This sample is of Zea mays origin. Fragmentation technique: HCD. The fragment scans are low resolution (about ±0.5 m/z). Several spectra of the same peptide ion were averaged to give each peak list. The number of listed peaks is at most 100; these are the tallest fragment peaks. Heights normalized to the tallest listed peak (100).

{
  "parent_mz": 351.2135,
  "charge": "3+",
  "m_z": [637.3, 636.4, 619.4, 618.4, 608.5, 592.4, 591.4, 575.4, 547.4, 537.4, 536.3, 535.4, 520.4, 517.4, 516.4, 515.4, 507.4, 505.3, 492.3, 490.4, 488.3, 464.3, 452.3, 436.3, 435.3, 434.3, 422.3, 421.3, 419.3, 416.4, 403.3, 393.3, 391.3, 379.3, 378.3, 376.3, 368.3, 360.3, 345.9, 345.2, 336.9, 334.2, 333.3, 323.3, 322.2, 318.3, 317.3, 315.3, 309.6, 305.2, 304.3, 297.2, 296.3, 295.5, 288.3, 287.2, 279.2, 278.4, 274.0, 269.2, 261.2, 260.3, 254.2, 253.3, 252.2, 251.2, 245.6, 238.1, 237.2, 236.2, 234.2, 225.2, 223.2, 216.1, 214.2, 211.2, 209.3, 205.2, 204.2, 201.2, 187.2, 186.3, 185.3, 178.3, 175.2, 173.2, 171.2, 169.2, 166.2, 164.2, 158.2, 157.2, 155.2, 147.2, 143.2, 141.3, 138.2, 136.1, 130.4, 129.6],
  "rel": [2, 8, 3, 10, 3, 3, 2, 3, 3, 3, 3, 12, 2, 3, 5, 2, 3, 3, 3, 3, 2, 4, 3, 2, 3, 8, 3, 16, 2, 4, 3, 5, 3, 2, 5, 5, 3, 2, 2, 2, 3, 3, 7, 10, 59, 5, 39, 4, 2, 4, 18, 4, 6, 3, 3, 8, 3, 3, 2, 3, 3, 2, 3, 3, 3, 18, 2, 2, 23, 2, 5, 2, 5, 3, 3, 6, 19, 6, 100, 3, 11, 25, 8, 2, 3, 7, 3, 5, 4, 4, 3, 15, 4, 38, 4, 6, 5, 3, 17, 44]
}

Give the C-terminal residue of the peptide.
K = lysine.

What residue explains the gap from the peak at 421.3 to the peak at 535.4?
Peak-to-peak difference 114.1; matches asparagine (N), residue mass 114.0.

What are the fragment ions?
147.2 y1+ +K, 204.2 y2+ +G, 317.3 y3+ +I, 416.4 y4+ +V, 185.3 b2+ +AL, 322.2 b3+ +H, 421.3 b4+ +V, 535.4 b5+ +N, 636.4 b6+ +T, 186.3 y2-H2O+, 304.3 b3-H2O+, 618.4 b6-H2O+, 157.2 a2+, 422.3 b4+ isotope, 536.3 b5+ isotope, 637.3 b6+ isotope

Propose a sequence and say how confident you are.
ALHVNTVIGK
Probability: 99%

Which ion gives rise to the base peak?
m/z 204.2 = y2+; the last 2 residues (GK), charge 1+.